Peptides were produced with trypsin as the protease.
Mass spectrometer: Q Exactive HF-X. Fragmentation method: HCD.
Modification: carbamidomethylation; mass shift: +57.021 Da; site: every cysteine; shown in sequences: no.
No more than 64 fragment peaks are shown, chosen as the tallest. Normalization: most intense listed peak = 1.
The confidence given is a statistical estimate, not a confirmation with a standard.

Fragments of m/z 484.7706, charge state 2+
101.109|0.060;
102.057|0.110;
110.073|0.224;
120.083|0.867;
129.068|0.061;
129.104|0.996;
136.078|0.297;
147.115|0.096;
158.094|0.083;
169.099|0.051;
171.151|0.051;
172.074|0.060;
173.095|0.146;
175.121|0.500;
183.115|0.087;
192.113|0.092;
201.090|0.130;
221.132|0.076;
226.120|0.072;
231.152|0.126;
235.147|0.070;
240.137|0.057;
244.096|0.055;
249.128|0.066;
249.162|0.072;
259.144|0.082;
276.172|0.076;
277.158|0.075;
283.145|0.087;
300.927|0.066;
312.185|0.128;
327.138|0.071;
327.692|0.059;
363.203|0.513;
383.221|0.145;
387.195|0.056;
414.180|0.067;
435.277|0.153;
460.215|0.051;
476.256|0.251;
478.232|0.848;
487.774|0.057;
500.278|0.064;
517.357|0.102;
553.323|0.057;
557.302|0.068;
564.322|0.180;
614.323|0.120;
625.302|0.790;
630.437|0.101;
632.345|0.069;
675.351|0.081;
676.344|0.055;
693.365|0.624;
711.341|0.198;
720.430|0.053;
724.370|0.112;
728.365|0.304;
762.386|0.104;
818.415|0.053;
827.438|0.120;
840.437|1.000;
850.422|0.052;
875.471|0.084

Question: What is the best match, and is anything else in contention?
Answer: KFEEFIR (confidence 90%); or KFEEFLR (confidence 5%)
Mass alone cannot separate the I and L versions.

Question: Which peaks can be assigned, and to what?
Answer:
* 101.109 = a1
* 102.057 = immonium E
* 120.083 = immonium F
* 158.094 = y1-NH3
* 175.121 = y1
* 259.144 = b2-NH3
* 276.172 = b2
* 435.277 = y3
* 476.256 = prec-NH3++
* 564.322 = y4
* 675.351 = y5-H2O
* 676.344 = y5-NH3
* 693.365 = y5
* 840.437 = y6
Probably mixed in: KEELGGNVFDSTR, charge 3, m/z 484.58; its peaks: y3 363.203, b3 387.195, y4 478.232, b4 500.278, b5 557.302, b6 614.323, y5 625.302, y6 724.370, b7 728.365, b8 827.438